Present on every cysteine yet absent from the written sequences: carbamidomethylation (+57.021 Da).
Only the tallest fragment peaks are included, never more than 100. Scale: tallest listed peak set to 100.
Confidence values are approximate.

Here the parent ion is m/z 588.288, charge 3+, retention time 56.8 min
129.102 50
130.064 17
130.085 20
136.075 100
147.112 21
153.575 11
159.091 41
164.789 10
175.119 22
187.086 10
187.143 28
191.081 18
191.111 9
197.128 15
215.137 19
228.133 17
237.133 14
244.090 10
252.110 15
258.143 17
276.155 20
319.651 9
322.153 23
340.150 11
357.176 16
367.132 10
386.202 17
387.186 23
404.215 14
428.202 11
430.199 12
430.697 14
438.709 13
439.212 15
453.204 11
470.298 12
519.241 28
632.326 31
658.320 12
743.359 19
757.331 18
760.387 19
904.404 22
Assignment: YWVHNGFVQIDQEK
Probability correct: 99%
Mods: none
Calculated monoisotopic mass: 1761.8475 Da
Matched intensity: 66%
Cleavages seen: 8 of 13
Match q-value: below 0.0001
Taxon: Nitrospira moscoviensis
Residues the ladder does not order: Y1-G6
Fragment matches: y1-H2O 129.102; y1-NH3 130.085; Imm-Y 136.075; y1 147.112; Imm-W 159.091; int VQ 228.133; int VH 237.133; int DQ 244.090; int HN 252.110; y2-H2O 258.143; y2 276.155; a2 322.153; int QID 357.176; y3-H2O 386.202; y3-NH3 387.186; y3 404.215; y4 519.241; y5 632.326; y6-NH3 743.359; b6 757.331; y6 760.387; b7 904.404

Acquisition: Sample species: Nitrospira moscoviensis. The sample: run type: fraction series; strain: M-1; genome: NZ_CP011801.1; material: cells; medium: NOB mineral salts medium with nitrite; setting: membrane bioreactor, steady state; extract: soluble protein fraction, high pH reversed-phase fractionated; fraction: high pH fraction 8. The proteins underwent trypsin digestion. The instrument in this experiment was Q Exactive.